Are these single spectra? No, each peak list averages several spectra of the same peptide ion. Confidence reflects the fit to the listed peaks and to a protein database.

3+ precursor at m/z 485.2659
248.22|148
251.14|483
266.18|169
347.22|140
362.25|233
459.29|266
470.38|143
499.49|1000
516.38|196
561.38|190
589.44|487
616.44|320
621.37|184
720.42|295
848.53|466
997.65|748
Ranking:
* TQVQHLMQIDLK [60%]
Assigned peaks: 470.38 is y4-H2O; 499.49 is y8²⁺; 616.44 is y5; 997.65 is y8

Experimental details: The sample material stems from Zea mays. Fragmented using HCD. The fragment scans are low resolution (about ±0.5 m/z).